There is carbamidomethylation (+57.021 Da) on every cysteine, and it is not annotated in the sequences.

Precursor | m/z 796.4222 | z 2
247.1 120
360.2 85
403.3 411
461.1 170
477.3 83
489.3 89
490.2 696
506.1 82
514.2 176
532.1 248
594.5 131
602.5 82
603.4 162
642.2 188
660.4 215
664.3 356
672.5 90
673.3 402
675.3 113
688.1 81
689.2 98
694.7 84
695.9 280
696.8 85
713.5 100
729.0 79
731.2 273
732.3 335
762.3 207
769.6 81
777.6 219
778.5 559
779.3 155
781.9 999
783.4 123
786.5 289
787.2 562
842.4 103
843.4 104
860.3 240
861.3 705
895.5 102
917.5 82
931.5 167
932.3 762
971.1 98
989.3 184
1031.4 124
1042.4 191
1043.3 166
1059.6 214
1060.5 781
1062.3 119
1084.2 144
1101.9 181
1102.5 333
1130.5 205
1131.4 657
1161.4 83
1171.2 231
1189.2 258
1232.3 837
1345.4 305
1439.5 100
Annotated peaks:
403.3: y3
490.2: y4
732.3: y6
861.3: y7
932.3: y8
1060.5: y9
1131.4: y10
1345.4: y12
673.3: y12^2
247.1: b2
360.2: b3
461.1: b4
532.1: b5
660.4: b6
731.2: b7
860.3: b8
989.3: b9
1102.5: b10
1439.5: b13
1042.4: y9-H2O
664.3: y12-H2O^2
514.2: b5-H2O
642.2: b6-H2O
842.4: b8-H2O
843.4: b8-NH3 or y7-H2O
787.2: parent-H2O^2
First choice: VFLTAQAEELSSYK(+6.02)
Estimated probability: 0.99
Other possibilities: none close
Mass error: +3.9 ppm
Bond coverage: 11 of 13
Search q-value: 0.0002
Source protein: Sorting nexin-7 (Snx7, Q9CY18)
Position in protein: 142-155
Taxon: Mus musculus
Observed mass: 1590.830 Da
Residues the ladder does not order: V1-F2, S12-Y13

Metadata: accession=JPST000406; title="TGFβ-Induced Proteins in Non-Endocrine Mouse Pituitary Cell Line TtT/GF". The sample comes from Mus musculus. Recorded for this sample: strain: TtT/GF; material: cultured cells; silac mix: vehicle (light) and SB431542 TGFβ receptor I inhibitor (heavy); fraction: fraction 4. enzyme=trypsin. Measured on LTQ Orbitrap. The fragment scans are low resolution (about ±0.5 m/z).